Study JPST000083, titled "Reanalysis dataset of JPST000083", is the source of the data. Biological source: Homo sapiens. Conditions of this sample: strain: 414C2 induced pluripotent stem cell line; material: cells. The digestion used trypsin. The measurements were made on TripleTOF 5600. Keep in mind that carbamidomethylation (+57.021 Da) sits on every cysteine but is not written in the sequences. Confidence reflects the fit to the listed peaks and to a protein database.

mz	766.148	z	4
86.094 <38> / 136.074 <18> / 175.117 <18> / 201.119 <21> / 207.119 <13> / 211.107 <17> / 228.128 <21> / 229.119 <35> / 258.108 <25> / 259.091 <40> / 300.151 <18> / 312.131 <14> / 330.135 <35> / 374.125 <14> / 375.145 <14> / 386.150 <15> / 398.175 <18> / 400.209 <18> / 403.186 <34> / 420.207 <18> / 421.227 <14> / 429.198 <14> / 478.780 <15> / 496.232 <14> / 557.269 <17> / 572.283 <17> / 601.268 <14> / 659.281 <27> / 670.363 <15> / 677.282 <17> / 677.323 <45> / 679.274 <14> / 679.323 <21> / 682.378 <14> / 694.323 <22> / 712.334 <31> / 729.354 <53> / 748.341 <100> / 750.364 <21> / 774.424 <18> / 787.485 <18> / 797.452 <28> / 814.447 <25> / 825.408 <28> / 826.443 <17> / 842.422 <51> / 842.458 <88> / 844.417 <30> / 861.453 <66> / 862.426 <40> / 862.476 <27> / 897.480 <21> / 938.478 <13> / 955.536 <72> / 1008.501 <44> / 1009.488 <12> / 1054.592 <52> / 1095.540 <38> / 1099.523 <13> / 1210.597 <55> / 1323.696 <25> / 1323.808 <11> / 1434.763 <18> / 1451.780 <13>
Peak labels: 175.117 (y1), 420.207 (y3), 748.341 (y6), 1008.501 (y8), 1095.540 (y9), 729.354 (b7), 842.422 (b8), 955.536 (b9), 1054.592 (b10), 659.281 (y5-H2O), 496.232 (y8-NH3++), 712.334 (b7-NH3), 825.408 (b8-NH3), 938.478 (b9-NH3), 861.453 (b16-H2O++), 814.447 (a8), 429.198 (internal-VEEA), 86.094 (immonium L/I)
Putative peptide: KLNSGDNLIVEEAVQELNSFLAQENMR, 90%
Mods: none
Calculated monoisotopic mass: 3060.5186 Da
Intensity explained: 40%
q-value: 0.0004